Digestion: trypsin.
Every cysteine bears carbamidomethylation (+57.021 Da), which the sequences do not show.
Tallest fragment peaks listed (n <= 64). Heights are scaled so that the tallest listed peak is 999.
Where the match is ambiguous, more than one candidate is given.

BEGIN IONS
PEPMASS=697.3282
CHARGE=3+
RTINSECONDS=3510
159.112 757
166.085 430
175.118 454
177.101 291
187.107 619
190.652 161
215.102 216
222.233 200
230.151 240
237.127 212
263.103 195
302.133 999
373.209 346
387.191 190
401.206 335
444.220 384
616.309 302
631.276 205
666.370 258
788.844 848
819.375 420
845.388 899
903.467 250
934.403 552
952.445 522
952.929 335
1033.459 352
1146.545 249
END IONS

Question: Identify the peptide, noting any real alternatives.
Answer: SVDVIAEDDLVDSCKPGDR 99%

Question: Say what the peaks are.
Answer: {"175.118": "y1", "444.220": "y4", "819.375": "y7", "934.403": "y8", "1033.459": "y9", "1146.545": "y10", "788.844": "y14^2", "845.388": "y15^2", "952.445": "y17^2", "187.107": "b2", "302.133": "b3", "401.206": "b4", "159.112": "a2", "373.209": "a4", "215.102": "internal VD"}

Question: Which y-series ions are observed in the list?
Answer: y1, y4, y7, y8, y9, y10, y14, y15 and y17.

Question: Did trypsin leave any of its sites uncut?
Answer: No missed cleavages.

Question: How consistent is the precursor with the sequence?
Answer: By calculation the m/z is 697.3284, which means an error of -0.3 ppm.